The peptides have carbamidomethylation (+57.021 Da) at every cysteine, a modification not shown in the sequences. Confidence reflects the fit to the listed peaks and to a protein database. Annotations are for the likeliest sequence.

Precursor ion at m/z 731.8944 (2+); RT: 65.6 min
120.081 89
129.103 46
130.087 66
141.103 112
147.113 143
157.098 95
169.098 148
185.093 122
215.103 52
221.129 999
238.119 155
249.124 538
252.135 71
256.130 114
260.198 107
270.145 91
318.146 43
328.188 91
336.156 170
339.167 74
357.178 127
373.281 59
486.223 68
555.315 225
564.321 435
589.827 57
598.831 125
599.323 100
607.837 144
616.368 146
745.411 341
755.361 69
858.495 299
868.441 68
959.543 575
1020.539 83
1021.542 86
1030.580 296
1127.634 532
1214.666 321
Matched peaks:
mz,ion
120.081,imm F
129.103,y1-H2O
130.087,y1-NH3
141.103,internal-PA-CO
147.113,y1
157.098,internal-SP-CO
169.098,internal-PA
185.093,internal-SP
221.129,a2
238.119,internal-SPA-H2O
249.124,b2
252.135,internal-PAT-H2O
256.130,internal-SPA
260.198,y2
270.145,internal-PAT
318.146,b3-H2O
336.156,b3
339.167,internal-IEN-H2O
357.178,internal-IEN
373.281,y3
486.223,internal-IENE
555.315,y10-H2O^2+
564.321,y10^2+
598.831,y11-H2O^2+
599.323,y11-NH3^2+
607.837,y11^2+
616.368,y5
745.411,y6
858.495,y7
959.543,y8
1030.580,y9
1127.634,y10
1214.666,y11
Putative peptide: TFSPATIENELIK [99%]
Explained intensity: 93%
Bond coverage: 10 of 12
Neutral mass: 1461.774 Da
Residues whose order the peaks leave open: T1-F2, N9-E10

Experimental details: The sample derives from Homo sapiens. Fragmentation technique: HCD.